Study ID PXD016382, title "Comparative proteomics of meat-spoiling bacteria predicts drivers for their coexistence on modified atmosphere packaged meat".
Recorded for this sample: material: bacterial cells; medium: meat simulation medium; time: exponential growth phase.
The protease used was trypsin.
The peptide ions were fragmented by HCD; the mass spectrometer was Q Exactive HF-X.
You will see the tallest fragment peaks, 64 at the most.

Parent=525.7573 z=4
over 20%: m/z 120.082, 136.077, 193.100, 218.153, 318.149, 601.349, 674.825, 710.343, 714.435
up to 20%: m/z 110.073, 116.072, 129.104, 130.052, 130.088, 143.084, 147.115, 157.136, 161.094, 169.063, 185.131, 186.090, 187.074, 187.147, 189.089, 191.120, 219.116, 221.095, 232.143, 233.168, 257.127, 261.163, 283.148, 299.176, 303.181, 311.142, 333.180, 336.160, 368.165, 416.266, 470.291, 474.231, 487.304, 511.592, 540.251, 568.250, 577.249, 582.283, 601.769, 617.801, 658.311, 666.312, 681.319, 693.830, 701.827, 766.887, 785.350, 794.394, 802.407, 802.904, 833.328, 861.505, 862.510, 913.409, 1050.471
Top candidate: Q(+0.98)GYFALANAIHQAHEDDAK
Confidence: 95%
Molecular formula: C92H134N26O31
Precursor mass error: +13.9 ppm
Intensity explained: 64%
Bonds covered: 14 of 18
Order not shown by the fragments: Q1-G2, Y3-F4, A13-H14, E15-D16
Labelled peaks:
* 120.082 = imm. F
* 136.077 = imm. Y
* 193.100 = internal GY-CO
* 218.153 = y2
* 710.343 = y13++
* 674.825 = y12++
* 129.104 = y1-H2O
* 157.136 = internal AL-CO
* 219.116 = internal FA
* 191.120 = internal FA-CO
* 147.115 = y1
* 187.074 = b2
* 766.887 = y14++
* 185.131 = internal AL
* 186.090 = internal AN
* 582.283 = y10++
* 110.073 = imm. H
* 568.250 = b5
* 1050.471 = y9
* 221.095 = internal GY
* 617.801 = y11++
* 283.148 = internal YF-CO
* 802.904 = y15++ 13C
* 802.407 = y15++
* 785.350 = y7
* 130.088 = y1-NH3
* 299.176 = internal LAN
* 368.165 = internal GYF
* 257.127 = internal ANA
* 333.180 = y3
* 666.312 = y12-NH3++
* 913.409 = y8
* 577.249 = y5
* 540.251 = a5
* 311.142 = internal YF
* 169.063 = b2-H2O
* 511.592 = y14+++
* 701.827 = y13-NH3++